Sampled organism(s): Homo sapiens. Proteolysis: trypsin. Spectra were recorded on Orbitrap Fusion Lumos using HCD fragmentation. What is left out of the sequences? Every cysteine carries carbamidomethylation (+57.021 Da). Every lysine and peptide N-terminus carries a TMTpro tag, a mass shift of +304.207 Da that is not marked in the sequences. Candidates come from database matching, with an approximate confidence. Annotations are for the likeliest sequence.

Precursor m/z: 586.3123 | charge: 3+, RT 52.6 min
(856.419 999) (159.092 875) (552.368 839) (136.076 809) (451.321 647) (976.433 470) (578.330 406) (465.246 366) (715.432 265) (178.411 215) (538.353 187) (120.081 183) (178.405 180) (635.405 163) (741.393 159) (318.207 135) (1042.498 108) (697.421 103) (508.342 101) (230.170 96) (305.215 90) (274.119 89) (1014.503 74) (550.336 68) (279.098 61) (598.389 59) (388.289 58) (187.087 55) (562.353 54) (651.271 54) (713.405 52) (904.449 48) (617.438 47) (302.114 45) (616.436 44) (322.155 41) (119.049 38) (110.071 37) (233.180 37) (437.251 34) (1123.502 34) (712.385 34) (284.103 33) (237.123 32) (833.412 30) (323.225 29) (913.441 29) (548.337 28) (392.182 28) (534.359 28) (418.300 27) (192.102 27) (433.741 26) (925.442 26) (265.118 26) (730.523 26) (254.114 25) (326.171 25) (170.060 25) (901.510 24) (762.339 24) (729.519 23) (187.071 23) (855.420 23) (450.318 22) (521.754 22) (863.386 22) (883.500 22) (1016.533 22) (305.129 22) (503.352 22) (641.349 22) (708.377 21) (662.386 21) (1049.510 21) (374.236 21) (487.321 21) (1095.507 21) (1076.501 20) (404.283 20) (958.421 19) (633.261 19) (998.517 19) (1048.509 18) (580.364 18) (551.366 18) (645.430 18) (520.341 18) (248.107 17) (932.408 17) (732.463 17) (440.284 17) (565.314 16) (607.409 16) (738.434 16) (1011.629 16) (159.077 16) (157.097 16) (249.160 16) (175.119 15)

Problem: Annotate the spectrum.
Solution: y1 = 451.32, y2 = 552.37, y3 = 715.43, y4 = 901.51, y5 = 1016.53, b1 = 465.25, b2 = 578.33, b3 = 741.39, b4 = 856.42, b5 = 1042.50, y2-H2O = 534.36, y3-H2O = 697.42, y4-H2O = 883.50, a1 = 437.25, a2 = 550.34, a3 = 713.41, a5 = 1014.50, int. YT-CO = 237.12, int. YT = 265.12, int. DW-CO = 274.12, int. YD = 279.10, int. DW = 302.11, int. LYD = 392.18, Imm-Y = 136.08, Imm-W = 159.09, cleaved tag = 305.22

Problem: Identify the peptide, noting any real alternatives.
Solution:
#1 CLYDWYTK | almost certain